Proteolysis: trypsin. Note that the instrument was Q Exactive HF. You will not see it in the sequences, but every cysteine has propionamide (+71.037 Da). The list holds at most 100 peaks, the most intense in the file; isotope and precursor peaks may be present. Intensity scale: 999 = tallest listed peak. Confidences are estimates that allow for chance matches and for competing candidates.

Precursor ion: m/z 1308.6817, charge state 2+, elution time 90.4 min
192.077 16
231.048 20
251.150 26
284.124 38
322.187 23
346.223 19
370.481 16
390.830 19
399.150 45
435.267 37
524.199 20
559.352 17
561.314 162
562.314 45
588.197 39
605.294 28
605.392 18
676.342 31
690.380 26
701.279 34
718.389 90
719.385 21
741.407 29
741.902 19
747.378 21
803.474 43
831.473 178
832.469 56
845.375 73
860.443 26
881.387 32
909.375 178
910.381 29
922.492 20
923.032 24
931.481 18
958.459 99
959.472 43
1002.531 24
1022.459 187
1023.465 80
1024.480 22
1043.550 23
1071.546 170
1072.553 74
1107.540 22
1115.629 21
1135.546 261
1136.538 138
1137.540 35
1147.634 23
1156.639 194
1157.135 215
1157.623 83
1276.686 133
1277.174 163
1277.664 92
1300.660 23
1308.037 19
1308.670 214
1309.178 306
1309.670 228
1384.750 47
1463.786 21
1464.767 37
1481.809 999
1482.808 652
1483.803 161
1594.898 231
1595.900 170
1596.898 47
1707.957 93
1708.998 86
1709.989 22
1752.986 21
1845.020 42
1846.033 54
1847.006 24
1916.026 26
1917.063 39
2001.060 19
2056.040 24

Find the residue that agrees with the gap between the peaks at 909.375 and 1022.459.
For a gap of 113.084, the match is leucine or isoleucine (L/I), with residue mass 113.084.

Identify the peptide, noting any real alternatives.
(ac)-M(ox)DPEGLAHLLPPATLAALADSWLR - 99%

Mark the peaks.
{"1481.809": "y14", "1482.808": "y14 isotope", "1309.178": "precursor^2 isotope", "1135.546": "b10", "1594.898": "y15", "1309.670": "precursor^2 2nd isotope", "1157.135": "y22^2 isotope", "1308.670": "precursor^2", "1156.639": "y22^2", "1022.459": "b9", "909.375": "b8", "1595.900": "y15 isotope", "1071.546": "b10-CH4SO", "561.314": "y4", "1483.803": "y14 2nd isotope", "958.459": "b9-CH4SO", "1707.957": "y16", "1023.465": "b9 isotope", "1072.553": "b10-CH4SO isotope", "845.375": "b8-CH4SO", "1846.033": "y17 isotope", "1384.750": "y13", "1596.898": "y15 2nd isotope", "562.314": "y4 isotope", "399.150": "DPEG internal", "1845.020": "y17", "588.197": "b5", "284.124": "PEG internal", "1464.767": "y14-NH3", "701.279": "b6", "676.342": "y5", "910.381": "b8 isotope", "741.407": "y14^2", "251.150": "HL internal", "1002.531": "y9", "2056.040": "b20", "923.032": "y17^2", "1147.634": "y22-H2O^2", "322.187": "LAH internal", "747.378": "y6", "1463.786": "y14-H2O", "1115.629": "y10", "524.199": "b5-CH4SO", "741.902": "y14^2 isotope"}

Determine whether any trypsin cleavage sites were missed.
No site was missed.

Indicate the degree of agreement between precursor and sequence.
Since the calculated m/z is 1308.6782, the error works out to +2.7 ppm.